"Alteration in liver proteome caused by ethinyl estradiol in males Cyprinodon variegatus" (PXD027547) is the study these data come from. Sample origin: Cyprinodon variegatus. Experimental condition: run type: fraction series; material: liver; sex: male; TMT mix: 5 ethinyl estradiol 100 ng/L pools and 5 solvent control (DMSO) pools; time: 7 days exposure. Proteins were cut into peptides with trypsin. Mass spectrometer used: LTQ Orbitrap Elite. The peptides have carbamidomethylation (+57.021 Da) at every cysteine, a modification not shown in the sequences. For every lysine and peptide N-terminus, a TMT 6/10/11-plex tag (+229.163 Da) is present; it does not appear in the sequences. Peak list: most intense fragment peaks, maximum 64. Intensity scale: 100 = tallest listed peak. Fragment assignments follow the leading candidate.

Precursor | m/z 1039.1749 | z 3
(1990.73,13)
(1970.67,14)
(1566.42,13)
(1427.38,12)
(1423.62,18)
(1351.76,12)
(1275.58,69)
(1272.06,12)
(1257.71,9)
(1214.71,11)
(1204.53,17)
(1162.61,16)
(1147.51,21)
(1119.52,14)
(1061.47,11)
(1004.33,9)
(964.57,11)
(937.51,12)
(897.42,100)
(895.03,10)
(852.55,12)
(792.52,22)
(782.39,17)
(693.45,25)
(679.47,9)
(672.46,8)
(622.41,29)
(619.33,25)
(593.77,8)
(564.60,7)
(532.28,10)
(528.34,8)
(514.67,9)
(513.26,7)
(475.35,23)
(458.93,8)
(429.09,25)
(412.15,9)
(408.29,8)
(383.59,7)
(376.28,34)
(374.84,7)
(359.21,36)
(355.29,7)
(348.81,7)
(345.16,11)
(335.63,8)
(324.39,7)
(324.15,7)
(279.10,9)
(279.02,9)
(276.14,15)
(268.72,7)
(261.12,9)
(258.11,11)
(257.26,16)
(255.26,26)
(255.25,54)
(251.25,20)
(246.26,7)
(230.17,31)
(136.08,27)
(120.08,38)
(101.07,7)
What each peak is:
| m/z | ion |
|---|---|
| 376.28 | y1 +K |
| 475.35 | y2 +V |
| 622.41 | y3 +F |
| 693.45 | y4 +A |
| 792.52 | y5 +V |
| 964.57 | y7 +GD |
| 359.21 | b1 +E |
| 619.33 | b3 +PY |
| 782.39 | b4 +Y |
| 897.42 | b5 +D |
| 1147.51 | b7 +YS |
| 1204.53 | b8 +G |
| 1275.58 | b9 +A |
| 1119.52 | a7 |
| 258.11 | AEG internal |
| 261.12 | PY internal |
| 276.14 | FQ internal |
| 279.10 | YD internal |
| 345.16 | CLA internal |
| 101.07 | imm(Q) |
| 120.08 | imm(F) |
| 136.08 | imm(Y) |
| 230.17 | whole tag |
Interpretation: EPYYDYSGAFQCLAEGAGDVAFVK (secure)
Modifications: only the fixed ones
Chemical formula: C137[13C]8H209N29[15N]2O43S
Precursor error: -0.7 ppm
Intensity explained: 55%
Cleavages seen: 13 of 23
Protein: Serotransferrin (A0A3Q2DRA0)
Protein positions: 195-218
Taxon: Cyprinodon variegatus
Residues whose order the peaks leave open: P2-Y3, Y6-S7, F10-A17, G18-D19